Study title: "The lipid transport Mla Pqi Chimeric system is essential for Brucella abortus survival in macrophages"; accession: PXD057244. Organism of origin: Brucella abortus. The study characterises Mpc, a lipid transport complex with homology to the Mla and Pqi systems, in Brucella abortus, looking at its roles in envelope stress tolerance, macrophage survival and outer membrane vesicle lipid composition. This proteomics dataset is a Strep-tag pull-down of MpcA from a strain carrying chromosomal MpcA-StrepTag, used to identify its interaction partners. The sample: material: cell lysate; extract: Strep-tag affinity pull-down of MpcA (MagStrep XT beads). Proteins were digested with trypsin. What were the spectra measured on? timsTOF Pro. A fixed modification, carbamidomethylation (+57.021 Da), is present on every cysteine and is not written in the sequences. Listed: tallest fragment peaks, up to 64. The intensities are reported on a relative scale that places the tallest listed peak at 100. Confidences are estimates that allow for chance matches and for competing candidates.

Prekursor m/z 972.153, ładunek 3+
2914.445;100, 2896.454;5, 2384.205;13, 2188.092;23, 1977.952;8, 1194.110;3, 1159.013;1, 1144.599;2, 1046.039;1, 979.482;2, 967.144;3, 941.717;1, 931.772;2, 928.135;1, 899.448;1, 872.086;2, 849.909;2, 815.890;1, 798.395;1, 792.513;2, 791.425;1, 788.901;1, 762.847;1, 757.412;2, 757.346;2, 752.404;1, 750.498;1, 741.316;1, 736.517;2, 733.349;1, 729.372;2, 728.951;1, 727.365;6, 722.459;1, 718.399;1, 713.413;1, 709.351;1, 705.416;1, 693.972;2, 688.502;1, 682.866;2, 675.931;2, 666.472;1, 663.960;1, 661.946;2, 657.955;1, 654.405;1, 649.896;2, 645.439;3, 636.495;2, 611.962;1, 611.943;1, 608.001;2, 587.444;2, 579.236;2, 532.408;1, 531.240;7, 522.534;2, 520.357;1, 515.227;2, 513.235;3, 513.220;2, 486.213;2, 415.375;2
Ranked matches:
#1 TLSDNPVPLPAADAAPADSDKKPAEAAPAN: 60%
#2 something unlisted: 40%
Observed mass: 2913.437 Da
Matched peaks:
b5-H2O 513.24
b5 531.24
b7-H2O 709.35
b7 727.37
y21 1977.95
y23 2188.09
y25 2384.21
p 2914.45